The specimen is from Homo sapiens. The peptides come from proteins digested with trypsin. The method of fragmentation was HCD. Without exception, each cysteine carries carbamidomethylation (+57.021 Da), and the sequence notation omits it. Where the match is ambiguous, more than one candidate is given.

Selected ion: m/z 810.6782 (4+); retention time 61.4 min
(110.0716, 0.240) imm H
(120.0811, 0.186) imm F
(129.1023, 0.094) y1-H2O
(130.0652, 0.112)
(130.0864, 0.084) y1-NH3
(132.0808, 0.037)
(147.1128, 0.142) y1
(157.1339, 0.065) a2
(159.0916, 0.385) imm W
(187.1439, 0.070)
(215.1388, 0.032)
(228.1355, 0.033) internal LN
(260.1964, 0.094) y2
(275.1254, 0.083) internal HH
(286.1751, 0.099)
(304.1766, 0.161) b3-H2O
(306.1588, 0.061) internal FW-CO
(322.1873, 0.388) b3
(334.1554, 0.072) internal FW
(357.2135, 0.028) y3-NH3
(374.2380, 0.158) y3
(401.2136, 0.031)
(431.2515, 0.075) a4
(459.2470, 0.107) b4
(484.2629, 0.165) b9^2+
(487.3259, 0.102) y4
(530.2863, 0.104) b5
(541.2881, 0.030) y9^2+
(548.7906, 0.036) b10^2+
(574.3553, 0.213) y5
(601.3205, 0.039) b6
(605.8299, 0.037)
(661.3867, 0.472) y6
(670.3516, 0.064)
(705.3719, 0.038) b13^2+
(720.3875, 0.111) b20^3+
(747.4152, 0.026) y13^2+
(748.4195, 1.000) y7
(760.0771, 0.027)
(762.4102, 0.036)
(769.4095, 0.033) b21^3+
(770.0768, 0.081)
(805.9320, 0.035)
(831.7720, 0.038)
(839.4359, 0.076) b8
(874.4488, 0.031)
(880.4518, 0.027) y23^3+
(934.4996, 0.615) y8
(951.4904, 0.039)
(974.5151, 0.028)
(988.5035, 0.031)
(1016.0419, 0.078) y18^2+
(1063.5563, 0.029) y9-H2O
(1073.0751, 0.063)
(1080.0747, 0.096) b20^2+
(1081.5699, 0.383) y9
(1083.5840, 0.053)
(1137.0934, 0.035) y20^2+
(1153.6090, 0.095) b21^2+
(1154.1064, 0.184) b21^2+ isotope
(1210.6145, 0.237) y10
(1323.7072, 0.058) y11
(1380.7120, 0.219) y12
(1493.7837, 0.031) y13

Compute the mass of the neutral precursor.
The neutral mass is 3238.684 Da, from (m/z − 1.00728) × 4.

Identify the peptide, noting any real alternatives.
- AIHHAATHKELEAISHLGIEFWSSSLNIK (99%)

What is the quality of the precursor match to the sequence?
The expected m/z is 810.6795, making the error -1.6 ppm.

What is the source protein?
Ras and Rab interactor 1 (RIN1, Q13671), residues 164 to 192.